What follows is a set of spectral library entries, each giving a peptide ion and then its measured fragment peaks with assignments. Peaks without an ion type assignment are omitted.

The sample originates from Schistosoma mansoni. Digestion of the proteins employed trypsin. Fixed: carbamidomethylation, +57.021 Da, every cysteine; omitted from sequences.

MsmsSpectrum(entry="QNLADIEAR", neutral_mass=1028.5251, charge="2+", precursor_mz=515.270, ions=[
    (84.04, 114, "immonium E-H2O"),
    (86.10, 1000, "immonium L/I"),
    (101.07, 149, "a1"),
    (102.06, 33, "immonium E"),
    (112.09, 35, "immonium R-NH3"),
    (175.12, 202, "y1"),
    (225.10, 50, "b2-H2O"),
    (246.16, 88, "y2"),
    (299.17, 29, "int NLA"),
    (339.17, 48, "b3-NH3"),
    (488.28, 96, "y4"),
    (524.25, 33, "b5-H2O"),
    (603.31, 150, "y5"),
    (674.35, 174, "y6"),
    (787.43, 42, "y7")
])
Confidence in the match: 99%